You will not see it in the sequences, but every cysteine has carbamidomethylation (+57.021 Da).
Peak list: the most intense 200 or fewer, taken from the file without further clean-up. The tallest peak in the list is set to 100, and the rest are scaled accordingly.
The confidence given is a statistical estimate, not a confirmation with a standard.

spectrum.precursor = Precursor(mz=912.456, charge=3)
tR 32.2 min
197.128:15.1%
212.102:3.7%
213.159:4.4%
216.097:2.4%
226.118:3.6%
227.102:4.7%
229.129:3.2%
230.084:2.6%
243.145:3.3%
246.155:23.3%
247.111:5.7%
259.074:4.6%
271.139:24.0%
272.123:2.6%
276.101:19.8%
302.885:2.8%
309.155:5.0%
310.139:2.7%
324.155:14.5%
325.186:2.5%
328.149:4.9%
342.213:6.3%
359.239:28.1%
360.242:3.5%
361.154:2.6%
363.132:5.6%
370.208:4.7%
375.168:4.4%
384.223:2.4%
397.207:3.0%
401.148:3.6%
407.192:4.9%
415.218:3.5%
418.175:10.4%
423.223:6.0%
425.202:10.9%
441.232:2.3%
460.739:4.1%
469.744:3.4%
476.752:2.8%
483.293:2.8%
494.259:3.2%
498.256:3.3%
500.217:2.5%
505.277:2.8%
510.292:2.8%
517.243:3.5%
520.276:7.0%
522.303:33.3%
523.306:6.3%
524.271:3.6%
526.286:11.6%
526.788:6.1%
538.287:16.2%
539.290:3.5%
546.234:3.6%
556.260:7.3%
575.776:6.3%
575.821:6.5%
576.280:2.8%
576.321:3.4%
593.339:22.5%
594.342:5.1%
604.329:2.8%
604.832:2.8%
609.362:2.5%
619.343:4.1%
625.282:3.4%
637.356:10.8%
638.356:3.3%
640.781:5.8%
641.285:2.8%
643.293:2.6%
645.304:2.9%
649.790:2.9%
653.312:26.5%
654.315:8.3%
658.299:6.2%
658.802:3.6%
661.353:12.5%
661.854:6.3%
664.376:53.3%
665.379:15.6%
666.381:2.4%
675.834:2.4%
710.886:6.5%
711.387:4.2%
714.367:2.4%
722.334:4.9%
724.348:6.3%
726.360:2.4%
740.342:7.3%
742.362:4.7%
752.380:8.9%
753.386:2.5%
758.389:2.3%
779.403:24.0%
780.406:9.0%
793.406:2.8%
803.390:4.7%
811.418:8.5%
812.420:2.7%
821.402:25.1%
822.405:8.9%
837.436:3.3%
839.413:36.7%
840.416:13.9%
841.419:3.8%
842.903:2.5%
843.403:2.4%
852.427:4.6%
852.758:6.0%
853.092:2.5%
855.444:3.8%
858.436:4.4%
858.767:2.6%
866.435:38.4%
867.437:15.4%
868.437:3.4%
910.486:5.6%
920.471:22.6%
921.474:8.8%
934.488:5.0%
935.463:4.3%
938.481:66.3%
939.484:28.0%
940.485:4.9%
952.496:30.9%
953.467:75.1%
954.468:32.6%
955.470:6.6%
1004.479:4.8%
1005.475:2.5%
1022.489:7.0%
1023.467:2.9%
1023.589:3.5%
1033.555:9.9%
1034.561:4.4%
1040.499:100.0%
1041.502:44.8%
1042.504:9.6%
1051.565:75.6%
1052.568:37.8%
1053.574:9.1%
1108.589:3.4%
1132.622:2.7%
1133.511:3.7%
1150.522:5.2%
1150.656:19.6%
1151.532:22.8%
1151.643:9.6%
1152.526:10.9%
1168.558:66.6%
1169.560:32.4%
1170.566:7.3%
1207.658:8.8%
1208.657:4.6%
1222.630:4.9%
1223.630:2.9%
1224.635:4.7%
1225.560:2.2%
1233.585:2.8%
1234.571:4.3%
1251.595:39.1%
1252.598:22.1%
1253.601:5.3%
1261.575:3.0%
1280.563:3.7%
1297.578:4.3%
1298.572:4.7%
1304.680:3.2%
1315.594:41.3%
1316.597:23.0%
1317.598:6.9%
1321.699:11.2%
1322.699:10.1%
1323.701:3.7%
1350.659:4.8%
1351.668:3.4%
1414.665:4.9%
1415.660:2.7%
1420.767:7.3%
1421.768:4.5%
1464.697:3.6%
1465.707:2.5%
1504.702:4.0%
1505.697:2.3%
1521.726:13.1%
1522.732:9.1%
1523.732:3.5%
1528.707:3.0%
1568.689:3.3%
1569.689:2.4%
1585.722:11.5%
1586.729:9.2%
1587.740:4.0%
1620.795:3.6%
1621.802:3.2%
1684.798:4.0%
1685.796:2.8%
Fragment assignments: 197.128 (b2), 213.159 (int VI), 216.097 (int QS), 227.102 (int PE), 229.129 (y2-NH3), 246.155 (y2), 247.111 (int VM[+15.9949]), 271.139 (int VGN), 276.101 (int M[+15.9949]Q), 310.139 (int PET-H2O), 324.155 (int PPE), 328.149 (int PET), 342.213 (y3-NH3), 359.239 (y3), 360.242 (y3 isotope), 361.154 (int NVM[+15.9949]), 363.132 (int M[+15.9949]QS), 370.208 (int VGNV), 375.168 (int VM[+15.9949]Q), 384.223 (int IVGN), 415.218 (int IDSV), 418.175 (int GNVM[+15.9949]), 423.223 (b4), 425.202 (int PPET), 441.232 (int PETI), 505.277 (y4-NH3), 522.303 (y4), 523.306 (y4 isotope), 524.271 (b5), 538.287 (int PPETI), 539.290 (int PPETI isotope), 556.260 (int PETID), 575.776 (y11-H2O++), 576.280 (y11-H2O++ isotope), 593.339 (y5), 594.342 (y5 isotope), 609.362 (a6), 619.343 (b6-H2O), 637.356 (b6), 638.356 (b6 isotope), 643.293 (int PETIDS), 649.790 (y12-NH3++), 653.312 (int PPETID), 654.315 (int PPETID isotope), 658.299 (y12++), 658.802 (y12++ isotope), 664.376 (y6), 665.379 (y6 isotope), 666.381 (y6 2nd isotope), 752.380 (b7), 753.386 (b7 isotope), 779.403 (y7), 780.406 (y7 isotope), 811.418 (a8), 812.420 (a8 isotope), 821.402 (b8-H2O), 822.405 (b8-H2O isotope), 839.413 (b8), 840.416 (b8 isotope), 841.419 (b8 2nd isotope), 842.903 (y16++), 843.403 (y16++ isotope), 866.435 (y8), 867.437 (y8 isotope), 868.437 (y8 2nd isotope), 910.486 (a9), 920.471 (b9-H2O), 921.474 (b9-H2O isotope), 935.463 (y9-H2O), 938.481 (b9), 939.484 (b9 isotope), 940.485 (b9 2nd isotope), 953.467 (y9), 954.468 (y9 isotope), 955.470 (y9 2nd isotope), 1022.489 (y10-H2O), 1023.467 (y10-NH3), 1033.555 (b10-H2O), 1034.561 (b10-H2O isotope), 1040.499 (y10), 1041.502 (y10 isotope), 1042.504 (y10 2nd isotope), 1051.565 (b10), 1052.568 (b10 isotope), 1053.574 (b10 2nd isotope), 1132.622 (b11-H2O), 1151.532 (y11-NH3), 1152.526 (y11-NH3 isotope), 1168.558 (y11), 1169.560 (y11 isotope), 1170.566 (y11 2nd isotope), 1207.658 (b12), 1208.657 (b12 isotope), 1251.595 (y12-CH4SO), 1252.598 (y12-CH4SO isotope), 1253.601 (y12-CH4SO 2nd isotope), 1297.578 (y12-H2O), 1298.572 (y12-NH3), 1304.680 (b13-NH3), 1315.594 (y12), 1316.597 (y12 isotope), 1317.598 (y12 2nd isotope), 1321.699 (b13), 1322.699 (b13 isotope), 1323.701 (b13 2nd isotope), 1350.659 (y13-CH4SO), 1351.668 (y13-CH4SO isotope), 1414.665 (y13), 1415.660 (y13 isotope), 1420.767 (b14), 1421.768 (b14 isotope), 1464.697 (y14-CH4SO), 1465.707 (y14-CH4SO isotope), 1521.726 (y15-CH4SO), 1522.732 (y15-CH4SO isotope), 1523.732 (y15-CH4SO 2nd isotope), 1528.707 (y14), 1568.689 (y15-NH3), 1569.689 (y15-NH3 isotope), 1585.722 (y15), 1586.729 (y15 isotope), 1587.740 (y15 2nd isotope), 1620.795 (y16-CH4SO), 1621.802 (y16-CH4SO isotope), 1684.798 (y16), 1685.796 (y16 isotope)
Best candidate: VPPETIDSVIVGNVM[+15.9949]QSSSDAAYLAR 0.98
Mods: oxidation on M15 | Molecular formula: C117H191N31O42S | Calculated mass: 2734.3484 Da | Matched intensity: 83% | Bonds covered: 22 of 25 | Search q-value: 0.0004 | Source protein: 3-ketoacyl-CoA thiolase, mitochondrial (Acaa2, Q8BWT1) | Species: Mus musculus | Measured neutral mass: 2734.346 Da

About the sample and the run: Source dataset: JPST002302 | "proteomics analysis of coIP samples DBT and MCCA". Sample organism: Mus musculus. Sample details: treatment: anti-MCCA antibody pull-down. The sample was digested using trypsin. These are HCD spectra acquired on Q Exactive.